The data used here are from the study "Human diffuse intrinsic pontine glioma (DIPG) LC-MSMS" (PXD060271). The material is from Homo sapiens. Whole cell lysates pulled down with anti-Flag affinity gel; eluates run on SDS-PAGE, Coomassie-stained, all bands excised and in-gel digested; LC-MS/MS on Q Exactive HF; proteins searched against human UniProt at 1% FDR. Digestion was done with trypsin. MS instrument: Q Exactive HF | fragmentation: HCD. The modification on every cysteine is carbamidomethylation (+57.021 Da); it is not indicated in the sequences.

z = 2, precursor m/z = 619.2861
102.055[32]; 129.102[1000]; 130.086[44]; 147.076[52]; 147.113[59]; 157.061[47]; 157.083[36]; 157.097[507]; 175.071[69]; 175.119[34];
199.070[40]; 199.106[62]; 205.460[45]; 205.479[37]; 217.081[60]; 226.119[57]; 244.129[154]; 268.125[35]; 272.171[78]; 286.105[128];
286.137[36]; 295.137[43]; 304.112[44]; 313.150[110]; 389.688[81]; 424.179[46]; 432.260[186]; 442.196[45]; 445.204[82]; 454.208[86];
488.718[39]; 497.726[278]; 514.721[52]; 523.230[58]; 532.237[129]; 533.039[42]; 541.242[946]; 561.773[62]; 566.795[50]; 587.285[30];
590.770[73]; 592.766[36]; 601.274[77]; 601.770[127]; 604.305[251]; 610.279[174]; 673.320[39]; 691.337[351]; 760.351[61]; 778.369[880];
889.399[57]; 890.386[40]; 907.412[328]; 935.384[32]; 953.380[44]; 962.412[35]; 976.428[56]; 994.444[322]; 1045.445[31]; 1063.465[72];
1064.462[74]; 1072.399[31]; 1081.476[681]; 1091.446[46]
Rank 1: GVSSESSGDREK
Est. probability: 0.99
Mods: none | Elemental formula: C47H80N16O23 | Calculated monoisotopic mass: 1236.5582 Da | Error: -0.5 ppm | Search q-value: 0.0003 | Species: Homo sapiens | Order not shown by the fragments: G8-D9
Peak identities:
102.055	immonium E
129.102	a2+
130.086	y1-NH3+
147.076	SS-CO internal
147.113	y1+
157.061	SS-H2O internal
157.097	b2+
175.071	SS internal
199.070	SE-H2O internal
217.081	SE internal
226.119	b3-H2O+
244.129	b3+
286.105	SSE-H2O internal
304.112	SSE internal
313.150	b4-H2O+
389.688	y7++
432.260	y3+
442.196	b5-H2O+
445.204	y8-H2O++
454.208	y8++
488.718	y9-H2O++
497.726	y9++
532.237	y10-H2O++
541.242	y10++
590.770	y11++
604.305	y5+
610.279	parent-H2O++
673.320	y6-H2O+
691.337	y6+
778.369	y7+
889.399	y8-H2O+
890.386	y8-NH3+
907.412	y8+
962.412	b10+
976.428	y9-H2O+
994.444	y9+
1063.465	y10-H2O+
1064.462	y10-H2O+ M+1
1081.476	y10+